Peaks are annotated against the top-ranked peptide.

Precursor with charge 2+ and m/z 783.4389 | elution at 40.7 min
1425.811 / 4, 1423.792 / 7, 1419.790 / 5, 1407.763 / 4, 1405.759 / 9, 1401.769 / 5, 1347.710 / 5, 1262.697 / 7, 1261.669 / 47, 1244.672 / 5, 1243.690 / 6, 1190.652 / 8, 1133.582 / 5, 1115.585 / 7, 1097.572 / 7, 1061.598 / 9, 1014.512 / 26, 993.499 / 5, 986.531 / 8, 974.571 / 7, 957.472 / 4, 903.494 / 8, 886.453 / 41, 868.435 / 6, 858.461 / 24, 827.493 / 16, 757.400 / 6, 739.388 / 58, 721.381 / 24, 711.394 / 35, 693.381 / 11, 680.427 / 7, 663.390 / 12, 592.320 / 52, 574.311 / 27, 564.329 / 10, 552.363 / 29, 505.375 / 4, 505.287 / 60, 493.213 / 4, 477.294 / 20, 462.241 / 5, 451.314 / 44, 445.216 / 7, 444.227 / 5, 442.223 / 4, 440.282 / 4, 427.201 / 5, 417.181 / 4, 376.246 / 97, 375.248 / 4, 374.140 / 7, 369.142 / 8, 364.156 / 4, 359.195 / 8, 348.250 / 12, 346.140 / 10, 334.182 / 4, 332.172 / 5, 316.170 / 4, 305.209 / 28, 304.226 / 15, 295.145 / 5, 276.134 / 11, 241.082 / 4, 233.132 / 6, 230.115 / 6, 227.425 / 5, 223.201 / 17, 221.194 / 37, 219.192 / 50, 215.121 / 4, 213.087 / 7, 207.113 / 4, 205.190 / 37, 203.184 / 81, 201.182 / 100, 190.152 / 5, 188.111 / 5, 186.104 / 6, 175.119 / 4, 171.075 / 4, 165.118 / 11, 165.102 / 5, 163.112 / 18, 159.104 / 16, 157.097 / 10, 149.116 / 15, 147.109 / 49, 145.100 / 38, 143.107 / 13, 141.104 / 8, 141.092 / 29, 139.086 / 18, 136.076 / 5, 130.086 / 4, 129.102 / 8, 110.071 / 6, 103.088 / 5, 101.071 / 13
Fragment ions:
* 451.31 = y1
* 552.36 = y2
* 680.43 = y3
* 827.49 = y4
* 974.57 = y5
* 1061.60 = y6
* 1190.65 = y7
* 376.25 = b1
* 505.29 = b2
* 592.32 = b3
* 739.39 = b4
* 886.45 = b5
* 1014.51 = b6
* 1115.59 = b7
* 663.39 = y3-NH3
* 574.31 = b3-H2O
* 721.38 = b4-H2O
* 868.44 = b5-H2O
* 1097.57 = b7-H2O
* 348.25 = a1
* 477.29 = a2
* 564.33 = a3
* 711.39 = a4
* 858.46 = a5
* 101.07 = imm Q
* 305.21 = cleaved tag
Peptide matches:
1. [iTRAQ8plex]-AESFFQTK[iTRAQ8plex] (prob. 0.99)
Mass error: -5.0 ppm
Share of listed intensity explained: 43%
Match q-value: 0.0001
Residues whose order the peaks leave open: none

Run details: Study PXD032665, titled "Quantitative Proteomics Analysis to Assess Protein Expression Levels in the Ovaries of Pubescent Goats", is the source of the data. Sample source (organism): Capra hircus. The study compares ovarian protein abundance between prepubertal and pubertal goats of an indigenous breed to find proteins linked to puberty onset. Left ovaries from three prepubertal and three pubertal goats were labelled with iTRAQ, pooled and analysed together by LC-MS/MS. Sample details: strain: Anhui white goat; material: ovary; itraq mix: prepubertal and pubertal ovaries. Digestion protease: trypsin. Instrument for these spectra: Q Exactive HF.